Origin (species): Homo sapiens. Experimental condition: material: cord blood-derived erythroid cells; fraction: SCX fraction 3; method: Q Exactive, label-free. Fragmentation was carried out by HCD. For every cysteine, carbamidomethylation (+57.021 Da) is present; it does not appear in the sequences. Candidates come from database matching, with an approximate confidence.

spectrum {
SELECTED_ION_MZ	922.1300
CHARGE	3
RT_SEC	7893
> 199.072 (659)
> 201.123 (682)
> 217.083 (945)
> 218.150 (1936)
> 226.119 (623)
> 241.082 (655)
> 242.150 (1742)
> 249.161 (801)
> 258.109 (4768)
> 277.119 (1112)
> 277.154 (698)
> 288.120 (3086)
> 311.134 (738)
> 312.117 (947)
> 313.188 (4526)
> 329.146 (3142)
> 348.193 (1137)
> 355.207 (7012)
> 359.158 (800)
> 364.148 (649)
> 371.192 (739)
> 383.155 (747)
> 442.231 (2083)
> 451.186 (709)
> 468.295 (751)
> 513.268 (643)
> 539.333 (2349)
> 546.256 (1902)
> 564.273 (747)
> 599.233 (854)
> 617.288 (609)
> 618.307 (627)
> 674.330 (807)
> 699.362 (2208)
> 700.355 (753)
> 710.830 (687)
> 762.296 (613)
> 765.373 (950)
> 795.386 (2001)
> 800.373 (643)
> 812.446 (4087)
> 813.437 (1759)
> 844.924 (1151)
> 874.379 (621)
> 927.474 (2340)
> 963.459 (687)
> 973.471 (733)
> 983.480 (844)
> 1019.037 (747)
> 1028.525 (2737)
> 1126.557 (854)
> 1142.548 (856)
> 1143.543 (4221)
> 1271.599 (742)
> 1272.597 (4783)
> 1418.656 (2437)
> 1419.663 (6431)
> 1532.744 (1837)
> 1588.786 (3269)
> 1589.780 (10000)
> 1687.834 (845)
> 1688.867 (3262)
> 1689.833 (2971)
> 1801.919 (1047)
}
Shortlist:
1) ALQEASEAYLVGLFEDTN(+0.98)LCAIHAK (0.90)
Calculated monoisotopic mass: 2763.3425 Da
Precursor error: +9.3 ppm
Explained intensity: 73%
Cleavages seen: 19 of 24
Observed mass: 2763.368 Da
Residues the ladder does not order: A1-Q3, S6-A8, A24-K25
Identified fragments:
* 218.150 = y(2)
* 355.207 = y(3)
* 468.295 = y(4)
* 539.333 = y(5)
* 699.362 = y(6)
* 812.446 = y(7)
* 927.474 = y(8)
* 1028.525 = y(9)
* 1143.543 = y(10)
* 1272.597 = y(11)
* 1419.663 = y(12)
* 1532.744 = y(13)
* 1589.780 = y(14)
* 795.386 = y(14)²⁺
* 844.924 = y(15)²⁺
* 1801.919 = y(16)
* 1126.557 = y(20)²⁺
* 313.188 = b(3)
* 442.231 = b(4)
* 513.268 = b(5)
* 800.373 = b(8)
* 201.123 = y(2)-NH3
* 199.072 = internal-SE-H2O
* 217.083 = internal-SE
* 242.150 = internal-LQ
* 249.161 = internal-YL-CO
* 258.109 = internal-QE
* 277.119 = internal-FE
* 277.154 = internal-YL
* 288.120 = internal-EAS
* 311.134 = internal-QEA-H2O
* 329.146 = internal-QEA
* 348.193 = internal-AYL
* 359.158 = internal-ASEA
* 371.192 = internal-LQE
* 451.186 = internal-SEAY